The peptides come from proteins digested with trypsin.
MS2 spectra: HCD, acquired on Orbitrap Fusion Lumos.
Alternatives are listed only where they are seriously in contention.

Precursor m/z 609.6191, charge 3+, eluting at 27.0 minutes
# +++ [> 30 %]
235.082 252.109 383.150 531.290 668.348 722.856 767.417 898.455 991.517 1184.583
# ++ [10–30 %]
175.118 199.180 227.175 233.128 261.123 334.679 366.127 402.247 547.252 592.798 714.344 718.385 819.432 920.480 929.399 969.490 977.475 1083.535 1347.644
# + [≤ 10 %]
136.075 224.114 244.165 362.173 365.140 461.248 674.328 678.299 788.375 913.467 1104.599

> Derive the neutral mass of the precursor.
It is 1825.835 Da, since (m/z − 1.00728) × 3 gives that value.

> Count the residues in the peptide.
15 amino acid residues.

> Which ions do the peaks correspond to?
Imm-Y 136.075, y1 175.118, a2 224.114, PY-28 internal 233.128, b2-17 235.082, b2 252.109, PY internal 261.123, y5^2 334.679, PYT internal 362.173, b3-18 365.140, b3-17 366.127, b3 383.150, y3 402.247, y4 531.290, PYTNA internal 547.252, y10^2 592.798, y5 668.348, y11^2 674.328, y12-17^2 714.344, y12^2 722.856, y6 767.417, y13^2 788.375, y7 898.455, b8 929.399, y8 969.490, y9 1083.535, y10 1184.583, y11 1347.644

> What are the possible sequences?
NHMPYTNAMVHEVQR - secure, 99%

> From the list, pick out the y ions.
y1, y3, y4, y5, y6, y7, y8, y9, y10, y11, y12 and y13.

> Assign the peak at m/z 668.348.
The peak at m/z 668.348 is assigned to y5, which represents the last 5 residues (HEVQR), charge 1+.